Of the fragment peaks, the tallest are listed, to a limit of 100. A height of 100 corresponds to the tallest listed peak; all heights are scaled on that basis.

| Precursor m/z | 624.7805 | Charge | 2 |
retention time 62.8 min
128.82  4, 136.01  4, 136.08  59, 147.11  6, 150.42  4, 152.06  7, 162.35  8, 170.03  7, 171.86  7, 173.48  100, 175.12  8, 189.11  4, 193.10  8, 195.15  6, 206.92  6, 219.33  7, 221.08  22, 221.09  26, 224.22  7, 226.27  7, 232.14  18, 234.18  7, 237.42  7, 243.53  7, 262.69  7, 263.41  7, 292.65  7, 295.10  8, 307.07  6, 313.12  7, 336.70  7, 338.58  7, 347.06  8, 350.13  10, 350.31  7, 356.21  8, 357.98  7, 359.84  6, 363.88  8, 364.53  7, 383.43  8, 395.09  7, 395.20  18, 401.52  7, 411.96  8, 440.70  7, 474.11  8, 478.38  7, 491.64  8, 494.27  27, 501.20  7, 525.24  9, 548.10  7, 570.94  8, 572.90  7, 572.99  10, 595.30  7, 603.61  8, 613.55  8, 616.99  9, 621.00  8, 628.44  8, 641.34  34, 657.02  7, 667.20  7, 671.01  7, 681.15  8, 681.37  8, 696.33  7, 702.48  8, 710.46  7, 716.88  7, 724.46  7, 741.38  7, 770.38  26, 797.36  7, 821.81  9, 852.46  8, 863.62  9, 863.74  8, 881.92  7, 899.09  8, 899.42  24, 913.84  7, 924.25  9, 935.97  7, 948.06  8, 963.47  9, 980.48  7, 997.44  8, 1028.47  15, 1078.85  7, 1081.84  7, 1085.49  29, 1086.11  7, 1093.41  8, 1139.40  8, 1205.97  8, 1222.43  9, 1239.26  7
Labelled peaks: y1 (175.12), y2 (232.14), y3 (395.20), y4 (494.27), y5 (641.34), y6 (770.38), y7 (899.42), y8 (1028.47), y9 (1085.49), b2 (221.09), b3 (350.13), a2 (193.10), Y immonium (136.08)
Best candidate: YGEEEFVYGR
Confidence in the match: near certain, 99%
Modifications: none; Formula: C57H77N13O19; Precursor error: +0.5 ppm; Explained intensity: 29%; Species: Chlamydomonas reinhardtii; Residues whose order the peaks leave open: none

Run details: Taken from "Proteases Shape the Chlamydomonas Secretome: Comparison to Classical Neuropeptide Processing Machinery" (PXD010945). Derived from Chlamydomonas reinhardtii. Recorded for this sample: material: soluble secretome of mating gametes; extract: SDS-PAGE gel slice, tryptic digest. Digestion protease: trypsin. Which instrument and fragmentation? Orbitrap Fusion and HCD.